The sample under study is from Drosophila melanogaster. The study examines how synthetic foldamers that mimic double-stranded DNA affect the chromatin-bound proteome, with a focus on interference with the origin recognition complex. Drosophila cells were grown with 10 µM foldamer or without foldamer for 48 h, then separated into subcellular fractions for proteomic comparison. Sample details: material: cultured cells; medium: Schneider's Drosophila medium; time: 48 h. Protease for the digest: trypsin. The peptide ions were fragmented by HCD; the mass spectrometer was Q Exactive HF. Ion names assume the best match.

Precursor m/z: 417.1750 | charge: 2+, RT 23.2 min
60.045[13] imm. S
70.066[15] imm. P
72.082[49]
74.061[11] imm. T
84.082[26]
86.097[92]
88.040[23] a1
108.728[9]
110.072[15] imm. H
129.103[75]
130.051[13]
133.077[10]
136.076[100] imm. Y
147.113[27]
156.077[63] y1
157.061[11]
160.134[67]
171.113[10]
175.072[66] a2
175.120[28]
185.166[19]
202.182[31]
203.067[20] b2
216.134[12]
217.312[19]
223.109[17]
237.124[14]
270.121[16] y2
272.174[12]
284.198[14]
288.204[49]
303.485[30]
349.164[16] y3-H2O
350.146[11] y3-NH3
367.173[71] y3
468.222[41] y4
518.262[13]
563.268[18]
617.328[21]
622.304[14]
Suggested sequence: DSYTPNH
Est. probability: 0.98
Next best: nothing close
Calculated monoisotopic mass: 832.3351 Da | Explained intensity: 41% | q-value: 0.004 | Precursor neutral mass: 832.335 Da | Order not shown by the fragments: D1-S2